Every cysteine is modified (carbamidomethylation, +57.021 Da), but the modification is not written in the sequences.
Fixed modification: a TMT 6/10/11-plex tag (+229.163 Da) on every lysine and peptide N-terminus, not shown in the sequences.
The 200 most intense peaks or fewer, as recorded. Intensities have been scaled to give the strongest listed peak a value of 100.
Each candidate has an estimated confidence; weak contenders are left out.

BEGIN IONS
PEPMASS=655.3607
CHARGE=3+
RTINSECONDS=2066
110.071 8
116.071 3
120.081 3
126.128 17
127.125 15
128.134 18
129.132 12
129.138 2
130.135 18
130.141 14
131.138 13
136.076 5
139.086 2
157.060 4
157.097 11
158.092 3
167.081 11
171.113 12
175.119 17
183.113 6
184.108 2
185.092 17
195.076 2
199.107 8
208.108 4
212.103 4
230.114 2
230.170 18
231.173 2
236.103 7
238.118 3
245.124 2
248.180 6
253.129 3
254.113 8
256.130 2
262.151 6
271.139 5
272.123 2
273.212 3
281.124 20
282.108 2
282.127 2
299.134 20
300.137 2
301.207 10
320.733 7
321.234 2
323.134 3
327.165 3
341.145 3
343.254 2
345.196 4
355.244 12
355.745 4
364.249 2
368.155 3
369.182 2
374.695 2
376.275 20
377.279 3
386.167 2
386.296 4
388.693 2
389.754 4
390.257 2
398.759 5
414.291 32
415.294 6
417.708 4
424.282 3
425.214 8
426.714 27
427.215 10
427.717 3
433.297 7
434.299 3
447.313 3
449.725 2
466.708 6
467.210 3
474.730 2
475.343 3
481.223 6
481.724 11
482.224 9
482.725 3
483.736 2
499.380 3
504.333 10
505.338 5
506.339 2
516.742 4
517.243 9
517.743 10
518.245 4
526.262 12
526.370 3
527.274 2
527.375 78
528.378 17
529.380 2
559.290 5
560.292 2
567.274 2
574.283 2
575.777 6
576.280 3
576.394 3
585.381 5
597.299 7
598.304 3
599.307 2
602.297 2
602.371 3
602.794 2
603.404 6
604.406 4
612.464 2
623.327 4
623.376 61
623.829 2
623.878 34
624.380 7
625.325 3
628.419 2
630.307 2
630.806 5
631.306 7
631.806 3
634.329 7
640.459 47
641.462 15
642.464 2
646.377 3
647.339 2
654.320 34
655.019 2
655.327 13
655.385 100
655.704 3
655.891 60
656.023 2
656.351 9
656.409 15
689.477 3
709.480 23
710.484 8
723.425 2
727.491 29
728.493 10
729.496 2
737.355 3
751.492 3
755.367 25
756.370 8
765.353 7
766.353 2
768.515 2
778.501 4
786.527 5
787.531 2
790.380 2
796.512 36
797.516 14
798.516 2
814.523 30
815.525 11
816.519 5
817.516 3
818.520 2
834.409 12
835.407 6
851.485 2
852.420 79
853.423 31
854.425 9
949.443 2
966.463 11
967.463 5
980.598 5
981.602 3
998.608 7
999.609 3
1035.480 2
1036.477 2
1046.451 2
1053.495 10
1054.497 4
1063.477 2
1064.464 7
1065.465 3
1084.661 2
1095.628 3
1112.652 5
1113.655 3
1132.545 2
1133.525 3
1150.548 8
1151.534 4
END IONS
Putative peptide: AIIISSPSNPTGATYSR
How sure: high, 99%
Modifications: only the fixed ones | Calculated monoisotopic mass: 1963.0577 Da | Matched intensity: 59% | Backbone bonds with an ion: 15 of 16
Identified fragments: 126.128 = reporter, 127.125 = reporter, 128.134 = reporter, 129.132 = reporter, 129.138 = reporter, 130.135 = reporter, 130.141 = reporter, 131.138 = reporter, 136.076 = Y immonium, 157.097 = int SP-CO, 158.092 = y1-NH3, 167.081 = int SP-H2O, 171.113 = int PT-CO, 175.119 = y1, 184.108 = int NP-CO, 185.092 = int SP, 199.107 = int PT, 212.103 = int NP, 230.114 = int TGA, 230.170 = whole tag, 231.173 = whole tag iso1, 238.118 = int PTG-H2O, 245.124 = y2-NH3, 254.113 = int SSP-H2O, 256.130 = int PTG, 262.151 = y2, 272.123 = int SSP, 273.212 = a1, 281.124 = int PSN-H2O, 282.127 = int PSN-H2O iso1, 299.134 = int PSN, 300.137 = int PSN iso1, 301.207 = b1, 327.165 = int PTGA, 369.182 = y7-H2O(2+), 386.167 = int SPSN, 386.296 = a2, 414.291 = b2, 415.294 = b2 iso1, 417.708 = y8-H2O(2+), 425.214 = y3, 426.714 = y8(2+), 427.215 = y8(2+) iso1, 427.717 = y8(2+) iso2, 474.730 = y9-H2O(2+), 483.736 = y9(2+), 499.380 = a3, 526.262 = y4, 527.375 = b3, 528.378 = b3 iso1, 529.380 = b3 iso2, 575.777 = y11(2+), 576.280 = y11(2+) iso1, 597.299 = y5, 598.304 = y5 iso1, 599.307 = y5 iso2, 612.464 = a4, 640.459 = b4, 641.462 = b4 iso1, 642.464 = b4 iso2, 709.480 = b5-H2O, 710.484 = b5-H2O iso1, 727.491 = b5, 728.493 = b5 iso1, 729.496 = b5 iso2, 737.355 = y7-H2O, 755.367 = y7, 756.370 = y7 iso1, 786.527 = a6, 787.531 = a6 iso1, 796.512 = b6-H2O, 797.516 = b6-H2O iso1, 798.516 = b6-H2O iso2, 814.523 = b6, 815.525 = b6 iso1, 834.409 = y8-H2O, 835.407 = y8-H2O iso1, 852.420 = y8, 853.423 = y8 iso1, 854.425 = y8 iso2, 949.443 = y9-NH3, 966.463 = y9, 967.463 = y9 iso1, 980.598 = b8-H2O, 981.602 = b8-H2O iso1, 998.608 = b8, 999.609 = b8 iso1, 1035.480 = y10-H2O, 1036.477 = y10-H2O iso1, 1053.495 = y10, 1054.497 = y10 iso1, 1084.661 = a9, 1095.628 = b9-NH3, 1112.652 = b9, 1113.655 = b9 iso1, 1132.545 = y11-H2O, 1133.525 = y11-NH3, 1150.548 = y11

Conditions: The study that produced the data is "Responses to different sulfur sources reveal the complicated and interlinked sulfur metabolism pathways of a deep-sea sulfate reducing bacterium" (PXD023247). Organism(s): Oceanidesulfovibrio marinus. Sample conditions: run type: fraction series; strain: CS1; material: cells. Peptides were generated by digestion with trypsin. MS/MS on Q Exactive Plus, fragmentation by HCD.